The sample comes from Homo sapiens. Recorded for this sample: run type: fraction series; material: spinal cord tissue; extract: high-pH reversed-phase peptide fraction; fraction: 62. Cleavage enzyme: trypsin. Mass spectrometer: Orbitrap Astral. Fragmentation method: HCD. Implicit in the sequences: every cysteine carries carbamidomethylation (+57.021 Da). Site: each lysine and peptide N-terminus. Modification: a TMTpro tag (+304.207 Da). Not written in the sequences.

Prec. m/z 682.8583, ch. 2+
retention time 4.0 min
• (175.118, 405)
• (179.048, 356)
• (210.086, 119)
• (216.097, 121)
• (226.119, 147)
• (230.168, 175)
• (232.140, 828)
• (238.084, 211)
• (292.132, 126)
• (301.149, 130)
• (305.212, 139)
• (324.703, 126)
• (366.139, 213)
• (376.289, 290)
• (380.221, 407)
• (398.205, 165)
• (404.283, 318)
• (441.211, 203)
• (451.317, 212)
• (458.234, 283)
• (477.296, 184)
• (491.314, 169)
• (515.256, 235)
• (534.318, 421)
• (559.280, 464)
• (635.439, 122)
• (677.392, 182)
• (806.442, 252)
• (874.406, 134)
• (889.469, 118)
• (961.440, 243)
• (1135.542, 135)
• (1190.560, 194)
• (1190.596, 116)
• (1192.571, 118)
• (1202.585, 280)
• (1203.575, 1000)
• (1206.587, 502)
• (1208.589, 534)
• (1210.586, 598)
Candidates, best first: {"VSWETPEGR": 0.99}
Chemical formula: C54[13C]7H94N14[15N]2O19 | Explained intensity: 38% | Bond coverage: 7 of 8 | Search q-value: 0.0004 | Protein: Sushi repeat-containing protein SRPX (SRPX, P78539) | Protein positions: 201-209 | Taxon: Homo sapiens | Precursor neutral mass: 1363.702 Da | Order not fixed by the main ion series: P6-E7
Assignments:
175.118 → y1
232.140 → y2
458.234 → y4
559.280 → y5
874.406 → y7
961.440 → y8
404.283 → b1
491.314 → b2
677.392 → b3
806.442 → b4
1190.596 → b8
441.211 → y4-NH3
889.469 → b5-H2O
376.289 → a1
305.212 → tag ion